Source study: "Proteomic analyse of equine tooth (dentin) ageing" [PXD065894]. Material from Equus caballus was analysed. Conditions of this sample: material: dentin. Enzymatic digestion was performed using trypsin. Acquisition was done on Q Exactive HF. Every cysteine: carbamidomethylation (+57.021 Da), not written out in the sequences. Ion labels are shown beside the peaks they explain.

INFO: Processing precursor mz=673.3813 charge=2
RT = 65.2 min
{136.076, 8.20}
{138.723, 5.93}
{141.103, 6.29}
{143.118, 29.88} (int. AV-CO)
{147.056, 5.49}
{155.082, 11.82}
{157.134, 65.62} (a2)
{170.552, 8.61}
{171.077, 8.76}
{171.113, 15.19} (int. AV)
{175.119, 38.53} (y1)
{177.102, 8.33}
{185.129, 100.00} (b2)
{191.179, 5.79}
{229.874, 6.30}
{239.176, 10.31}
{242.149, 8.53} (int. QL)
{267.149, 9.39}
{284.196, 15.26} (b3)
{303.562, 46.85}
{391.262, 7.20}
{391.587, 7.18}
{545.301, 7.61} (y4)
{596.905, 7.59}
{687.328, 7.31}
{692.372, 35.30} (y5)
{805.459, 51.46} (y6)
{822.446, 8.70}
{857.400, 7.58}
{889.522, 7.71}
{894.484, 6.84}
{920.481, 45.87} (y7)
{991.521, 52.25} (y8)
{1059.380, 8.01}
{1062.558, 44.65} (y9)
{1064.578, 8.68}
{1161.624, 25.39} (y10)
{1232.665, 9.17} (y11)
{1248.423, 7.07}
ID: IAVAADLFQLER
ID confidence: 99%
Not ruled out: nothing close
Mods: none | Formula: C61H100N16O18 | Matched intensity: 71% | Cleavages seen: 9 of 11 | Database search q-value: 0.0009 | Protein's organism: Equus caballus | Stretches of unproven order: Q9-E11